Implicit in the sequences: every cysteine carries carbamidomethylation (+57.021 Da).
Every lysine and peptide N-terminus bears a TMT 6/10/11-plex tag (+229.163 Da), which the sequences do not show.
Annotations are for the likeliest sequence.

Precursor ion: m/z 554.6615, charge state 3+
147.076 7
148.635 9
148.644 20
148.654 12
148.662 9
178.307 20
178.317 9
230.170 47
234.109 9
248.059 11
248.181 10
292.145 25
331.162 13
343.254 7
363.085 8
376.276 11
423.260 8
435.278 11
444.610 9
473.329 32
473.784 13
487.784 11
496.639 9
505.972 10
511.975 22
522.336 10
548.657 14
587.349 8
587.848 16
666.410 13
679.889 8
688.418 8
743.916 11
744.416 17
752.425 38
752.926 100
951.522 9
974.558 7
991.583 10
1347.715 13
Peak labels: 147.076: y1+ +Q; 234.109: y2+ +S; 331.162: y3+ +P; 688.418: y4+ +K; 423.260: b3++ +KEE; 974.558: b4+ +E; 487.784: b4++; 666.410: b5++ +K; 548.657: prec-H2O+++; 230.170: intact tag
Peptide candidates:
1. KEEEKPSQ (prob. 0.90)
Theoretical neutral mass: 1660.9604 Da
Error: +1.3 ppm
Matched intensity: 22%
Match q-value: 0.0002
Protein: Mitochondrial pyruvate carrier 1 (MPC1, Q949R9)
Protein's organism: Arabidopsis thaliana
Residues whose order the peaks leave open: K1-E3

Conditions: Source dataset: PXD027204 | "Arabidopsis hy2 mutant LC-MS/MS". The sample under study is from Arabidopsis thaliana. Sample conditions: strain: Col-4; material: seedlings; genotype: wild type; medium: half-strength Murashige and Skoog, 1% sucrose, agar; fraction: 5. Digestion was done with trypsin. Fragment spectra were generated by HCD and measured on Orbitrap Fusion Lumos.